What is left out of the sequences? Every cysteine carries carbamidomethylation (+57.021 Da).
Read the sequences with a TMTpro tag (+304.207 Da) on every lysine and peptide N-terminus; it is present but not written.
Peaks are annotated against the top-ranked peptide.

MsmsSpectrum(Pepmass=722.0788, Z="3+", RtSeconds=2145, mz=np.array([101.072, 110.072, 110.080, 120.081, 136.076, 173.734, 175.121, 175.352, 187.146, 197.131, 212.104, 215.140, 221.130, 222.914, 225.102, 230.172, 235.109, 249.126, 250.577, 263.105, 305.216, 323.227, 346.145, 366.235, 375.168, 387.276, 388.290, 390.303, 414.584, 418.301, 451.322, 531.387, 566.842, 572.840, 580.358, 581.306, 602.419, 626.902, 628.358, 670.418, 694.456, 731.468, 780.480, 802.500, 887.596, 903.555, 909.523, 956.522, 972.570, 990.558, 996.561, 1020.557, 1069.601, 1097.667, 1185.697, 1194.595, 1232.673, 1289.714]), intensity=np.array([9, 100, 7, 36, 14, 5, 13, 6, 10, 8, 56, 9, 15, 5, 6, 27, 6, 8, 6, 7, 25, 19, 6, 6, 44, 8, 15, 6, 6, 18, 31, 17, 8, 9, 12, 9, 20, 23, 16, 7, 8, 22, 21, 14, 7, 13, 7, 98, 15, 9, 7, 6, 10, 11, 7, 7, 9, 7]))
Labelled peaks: imm(Q) 101.072; imm(H) 110.072; cleaved tag 305.216; a1 390.303; b1 418.301; y1 451.322; b2 531.387; y2 580.358; b3 602.419; b9^2 628.358; b4 731.468; y4 780.480; b5 802.500; b6 903.555; y5 909.523; b7-H2O 972.570; y6-NH3 1020.557
Match: LLAEATSHQESIEK
Assignment confidence: almost certain
Not ruled out: -
Molecular formula: C82[13C]14H160N20[15N]4O31 | Calculated mass: 2163.2032 Da | Mass error: +5.2 ppm | Bond coverage: 10 of 13 | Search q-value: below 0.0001 | Protein match: Nesprin-1 (Syne1, Q6ZWR6) | Residues: 5361-5374 | Precursor neutral mass: 2163.215 Da | Order not fixed by the main ion series: S7-Q9, S11-I12

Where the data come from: organism=Mus musculus. Proteins were proteolysed with trypsin. MS/MS acquired on Orbitrap Fusion Lumos.